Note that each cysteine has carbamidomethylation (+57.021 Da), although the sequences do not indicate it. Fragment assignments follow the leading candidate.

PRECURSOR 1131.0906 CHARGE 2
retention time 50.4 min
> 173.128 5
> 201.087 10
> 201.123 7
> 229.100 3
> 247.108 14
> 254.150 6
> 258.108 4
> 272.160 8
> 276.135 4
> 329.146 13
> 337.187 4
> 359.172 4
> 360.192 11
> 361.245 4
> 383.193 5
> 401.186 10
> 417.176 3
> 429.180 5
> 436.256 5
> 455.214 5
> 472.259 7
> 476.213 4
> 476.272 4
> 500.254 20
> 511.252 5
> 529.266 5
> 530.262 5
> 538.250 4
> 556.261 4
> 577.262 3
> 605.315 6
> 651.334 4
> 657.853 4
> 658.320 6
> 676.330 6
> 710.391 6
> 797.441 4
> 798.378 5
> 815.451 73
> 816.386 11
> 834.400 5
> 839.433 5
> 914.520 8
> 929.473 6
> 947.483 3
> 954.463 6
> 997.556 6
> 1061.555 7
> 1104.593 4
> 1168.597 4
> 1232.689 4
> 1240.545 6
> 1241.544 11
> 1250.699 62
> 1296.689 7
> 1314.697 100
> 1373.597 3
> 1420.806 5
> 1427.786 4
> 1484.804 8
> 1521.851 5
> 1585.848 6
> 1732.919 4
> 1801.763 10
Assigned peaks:
361.25: y(3)
476.27: y(4)
605.32: y(5)
815.45: y(7)
914.52: y(8)
1061.56: y(9)
1314.70: y(12)
657.85: y(12)^2+
1427.79: y(13)
1484.80: y(14)
1585.85: y(15)
1732.92: y(16)
201.12: b(2)
272.16: b(3)
529.27: b(5)
676.33: b(6)
834.40: b(8)
947.48: b(9)
797.44: y(7)-H2O
997.56: y(9)-CH4SO
1250.70: y(12)-CH4SO
1296.69: y(12)-H2O
1420.81: y(14)-CH4SO
1521.85: y(15)-CH4SO
254.15: b(3)-H2O
383.19: b(4)-H2O
511.25: b(5)-H2O
658.32: b(6)-H2O
816.39: b(8)-H2O
929.47: b(9)-H2O
173.13: a(2)
201.09: internal-AE
258.11: internal-EQ
276.14: internal-QF
329.15: internal-AEQ
401.19: internal-PGVM[+15.9949]
455.21: internal-PIED
476.21: internal-AEQF
500.25: internal-PGVM[+15.9949]V
556.26: internal-PIEDT
Putative IDs: {"TVAEQFTGIPGVM[+15.9949]VPIEDTIK": "confident, 98%"}
PTMs: oxidation on M13 | Calculated mass: 2260.1661 Da | Precursor mass error: +0.2 ppm | Backbone bonds with an ion: 13 of 20 | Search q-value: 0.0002 | From protein: ATP synthase subunit beta (atpD, A0A0H5B424) | Order not shown by the fragments: T1-V2, E4-Q5, P10-V12, P15-I16, T19-K21

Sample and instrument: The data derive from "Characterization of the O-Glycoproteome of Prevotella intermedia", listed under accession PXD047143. The sample under study is from Prevotella intermedia ATCC 25611 = DSM 20706. Conditions of this sample: strain: ATCC 25611. Proteins were cut into peptides with trypsin. The instrument in this experiment was Orbitrap Fusion Lumos.